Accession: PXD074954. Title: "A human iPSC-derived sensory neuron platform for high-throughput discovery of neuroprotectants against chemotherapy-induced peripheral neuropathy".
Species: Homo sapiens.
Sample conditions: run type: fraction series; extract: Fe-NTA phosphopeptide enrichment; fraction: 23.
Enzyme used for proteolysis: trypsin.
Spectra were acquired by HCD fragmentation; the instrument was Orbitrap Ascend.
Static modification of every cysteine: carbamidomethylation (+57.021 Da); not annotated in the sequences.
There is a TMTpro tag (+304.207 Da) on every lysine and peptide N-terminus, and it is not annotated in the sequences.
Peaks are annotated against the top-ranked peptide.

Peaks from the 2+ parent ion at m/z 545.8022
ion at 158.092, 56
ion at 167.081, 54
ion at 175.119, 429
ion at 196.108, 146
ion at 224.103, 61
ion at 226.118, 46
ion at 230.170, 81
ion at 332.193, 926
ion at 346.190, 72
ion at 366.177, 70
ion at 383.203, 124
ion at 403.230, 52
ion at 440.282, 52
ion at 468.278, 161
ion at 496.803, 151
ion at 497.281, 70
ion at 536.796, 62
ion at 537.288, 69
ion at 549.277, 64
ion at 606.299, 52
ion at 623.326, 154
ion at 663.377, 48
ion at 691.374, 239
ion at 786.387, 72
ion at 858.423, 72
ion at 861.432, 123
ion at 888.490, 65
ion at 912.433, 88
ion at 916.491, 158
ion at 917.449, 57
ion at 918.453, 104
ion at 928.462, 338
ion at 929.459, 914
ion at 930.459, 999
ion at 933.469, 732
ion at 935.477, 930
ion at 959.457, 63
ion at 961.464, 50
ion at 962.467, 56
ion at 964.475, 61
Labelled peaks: 175.119 (y1), 691.374 (b4), 468.278 (b1), 916.491 (b6), 623.326 (y6), 383.203 (y3-17), 497.281 (y4), 537.288 (parent-17^2), 888.490 (a6), 549.277 (y5-17), 536.796 (parent-18^2), 224.103 (internal GS(-h2o)P), 158.092 (y1-17), 440.282 (a1), 606.299 (y6-17), 663.377 (a4)
Hits:
1. YGS(-h2o)PPQR (prob. 0.90)
Modified residues: dehydration on S3
Elemental formula: C43[13C]7H76N12[15N]2O13
Precursor error: +0.6 ppm
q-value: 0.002
From protein: Protein CASC3 (CASC3, O15234)
Position in protein: 263-269
Protein's organism: Homo sapiens
Order not fixed by the main ion series: G2-S3, P5-Q6